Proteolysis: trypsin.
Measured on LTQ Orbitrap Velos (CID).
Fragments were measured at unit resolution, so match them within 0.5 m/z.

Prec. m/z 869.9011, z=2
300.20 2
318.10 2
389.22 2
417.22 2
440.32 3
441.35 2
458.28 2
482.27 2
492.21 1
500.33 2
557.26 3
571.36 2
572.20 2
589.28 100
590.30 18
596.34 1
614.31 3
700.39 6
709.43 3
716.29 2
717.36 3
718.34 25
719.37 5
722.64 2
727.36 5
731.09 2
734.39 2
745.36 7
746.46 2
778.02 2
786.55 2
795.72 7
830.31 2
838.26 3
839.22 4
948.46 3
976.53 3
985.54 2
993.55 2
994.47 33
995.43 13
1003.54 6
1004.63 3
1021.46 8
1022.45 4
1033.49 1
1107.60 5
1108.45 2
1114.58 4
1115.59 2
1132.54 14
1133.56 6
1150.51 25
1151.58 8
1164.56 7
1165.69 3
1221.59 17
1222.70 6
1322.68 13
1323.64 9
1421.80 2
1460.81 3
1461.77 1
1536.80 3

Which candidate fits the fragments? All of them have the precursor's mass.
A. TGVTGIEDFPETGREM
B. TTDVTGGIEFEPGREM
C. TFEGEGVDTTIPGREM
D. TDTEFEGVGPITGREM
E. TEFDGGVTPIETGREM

Choice B, TTDVTGGIEFEPGREM.

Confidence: 0.99
Peak identities:
318.10 b3
389.22 a4
492.21 y4
557.26 b6-H2O
589.28 y5
590.30 y5 isotope
614.31 b7-H2O
700.39 y6-H2O
717.36 a8
718.34 y6
719.37 y6 isotope
727.36 b8-H2O
745.36 b8
746.46 b8 isotope
976.53 y8-H2O
993.55 a10
994.47 y8
995.43 y8 isotope
1003.54 b10-H2O
1004.63 b10-H2O isotope
1021.46 b10
1022.45 b10 isotope
1107.60 y9
1108.45 y9 isotope
1132.54 b11-H2O
1150.51 b11
1151.58 b11 isotope
1164.56 y10
1165.69 y10 isotope
1221.59 y11
1222.70 y11 isotope
1322.68 y12
1323.64 y12 isotope
1460.81 b14
1461.77 b14 isotope
1536.80 y14